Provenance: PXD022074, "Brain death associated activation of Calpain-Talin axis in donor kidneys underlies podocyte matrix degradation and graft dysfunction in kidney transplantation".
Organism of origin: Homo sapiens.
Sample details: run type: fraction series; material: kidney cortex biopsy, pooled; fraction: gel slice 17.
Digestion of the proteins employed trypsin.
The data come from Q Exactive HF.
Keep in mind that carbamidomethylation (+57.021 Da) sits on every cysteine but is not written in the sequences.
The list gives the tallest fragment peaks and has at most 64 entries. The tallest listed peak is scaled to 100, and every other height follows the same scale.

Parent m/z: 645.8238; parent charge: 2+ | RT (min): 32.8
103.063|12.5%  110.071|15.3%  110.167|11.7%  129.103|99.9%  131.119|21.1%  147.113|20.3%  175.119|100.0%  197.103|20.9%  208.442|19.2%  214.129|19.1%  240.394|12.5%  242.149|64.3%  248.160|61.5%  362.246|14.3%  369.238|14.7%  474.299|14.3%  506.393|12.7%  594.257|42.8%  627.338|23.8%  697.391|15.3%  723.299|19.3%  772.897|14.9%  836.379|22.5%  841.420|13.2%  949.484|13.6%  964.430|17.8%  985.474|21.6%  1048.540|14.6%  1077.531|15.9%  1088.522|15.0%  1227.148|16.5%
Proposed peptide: GRLQLEACGMR
Certainty: 0.99
Formula: C51H91N19O16S2; Calculated mass: 1289.6333 Da; Mass error: -0.2 ppm; Backbone bonds with an ion: 7 of 10; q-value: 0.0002; Observed mass: 1289.633 Da; Residues whose order the peaks leave open: G1-R2, A7-G9
Fragment annotation:
103.063|12.5%[none]  110.071|15.3%[none]  110.167|11.7%[none]  129.103|99.9%[none]  131.119|21.1%[none]  147.113|20.3%[none]  175.119|100.0%[y(1)]  197.103|20.9%[b(2)-NH3]  208.442|19.2%[none]  214.129|19.1%[b(2)]  240.394|12.5%[none]  242.149|64.3%[none]  248.160|61.5%[none]  362.246|14.3%[none]  369.238|14.7%[none]  474.299|14.3%[none]  506.393|12.7%[none]  594.257|42.8%[y(5)]  627.338|23.8%[none]  697.391|15.3%[b(6)]  723.299|19.3%[y(6)]  772.897|14.9%[none]  836.379|22.5%[y(7)]  841.420|13.2%[none]  949.484|13.6%[none]  964.430|17.8%[y(8)]  985.474|21.6%[b(9)]  1048.540|14.6%[none]  1077.531|15.9%[y(9)]  1088.522|15.0%[none]  1227.148|16.5%[none]